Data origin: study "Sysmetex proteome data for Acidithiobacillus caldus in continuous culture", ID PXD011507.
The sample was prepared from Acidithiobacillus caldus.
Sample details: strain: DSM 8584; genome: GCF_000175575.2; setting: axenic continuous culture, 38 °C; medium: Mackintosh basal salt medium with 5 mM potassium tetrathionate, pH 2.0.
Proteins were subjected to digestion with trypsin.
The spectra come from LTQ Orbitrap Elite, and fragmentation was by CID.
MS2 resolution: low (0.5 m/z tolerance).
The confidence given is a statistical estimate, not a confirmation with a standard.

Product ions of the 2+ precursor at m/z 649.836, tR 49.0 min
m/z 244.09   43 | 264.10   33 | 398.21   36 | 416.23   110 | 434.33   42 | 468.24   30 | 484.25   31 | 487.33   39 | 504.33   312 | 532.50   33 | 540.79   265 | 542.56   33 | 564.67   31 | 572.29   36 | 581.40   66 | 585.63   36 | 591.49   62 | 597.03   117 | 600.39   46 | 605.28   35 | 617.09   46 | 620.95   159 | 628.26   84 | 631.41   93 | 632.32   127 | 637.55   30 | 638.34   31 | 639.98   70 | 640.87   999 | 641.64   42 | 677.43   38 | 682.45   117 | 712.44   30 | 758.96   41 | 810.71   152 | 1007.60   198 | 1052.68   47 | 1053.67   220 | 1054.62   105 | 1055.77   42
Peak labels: 434.33 y4, 581.40 y5, 682.45 y6, 398.21 y7²⁺, 1007.60 y9, 416.23 y4-H2O, 487.33 b4-NH3, 600.39 b5-NH3, 264.10 a2, 504.33 b4 or y9²⁺, 640.87 p-H2O²⁺
Call: QYPDITFVSTK - 0.99
Modifications: none
Formula: C60H91N13O19
Calculated mass: 1297.6554 Da
Matched intensity: 49%
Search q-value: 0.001
Residues whose order the peaks leave open: Q1-Y2, P3-D4, V8-K11